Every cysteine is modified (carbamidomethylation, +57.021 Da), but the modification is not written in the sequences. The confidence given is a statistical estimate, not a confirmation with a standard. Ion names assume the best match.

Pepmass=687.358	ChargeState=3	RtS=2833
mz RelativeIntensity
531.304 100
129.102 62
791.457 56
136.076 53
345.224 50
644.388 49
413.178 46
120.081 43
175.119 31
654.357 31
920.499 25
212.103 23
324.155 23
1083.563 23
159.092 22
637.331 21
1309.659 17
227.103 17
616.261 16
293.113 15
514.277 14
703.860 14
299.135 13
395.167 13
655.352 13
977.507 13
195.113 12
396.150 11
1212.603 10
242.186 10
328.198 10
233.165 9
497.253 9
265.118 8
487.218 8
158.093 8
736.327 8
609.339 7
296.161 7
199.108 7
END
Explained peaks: {"y1 +R": 175.12, "y3 +GL": 345.22, "y4 +W": 531.30, "y5 +L": 644.39, "y6 +F": 791.46, "y7 +E": 920.50, "y8 +Y": 1083.56, "y9 +E": 1212.60, "y10 +P": 1309.66, "y11 2+ +P": 703.86, "b2 +KI": 242.19, "b6": 654.36, "b9 +PPE": 977.51, "y1-NH3": 158.09, "y3-NH3": 328.20, "y4-NH3": 514.28, "b6-NH3": 637.33, "PP internal": 195.11, "PE-CO internal": 199.11, "PN internal": 212.10, "PE internal": 227.10, "EY-CO internal": 265.12, "EY internal": 293.11, "PNS internal": 299.14, "PPE internal": 324.16, "PNSN internal": 413.18, "PPEY internal": 487.22, "PPEYE internal": 616.26, "immonium F": 120.08, "immonium Y": 136.08, "immonium W": 159.09}
Rank 1: KIPNSNPPEYEFLWGLR
Confidence in the match: confident, 99%
Observed mass: 2059.052 Da | Order not shown by the fragments: K1-I2, P3-N6, G15-L16

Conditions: Sample conditions: run type: standard. MS2 fragmentation method: HCD. Source: synthetic peptides.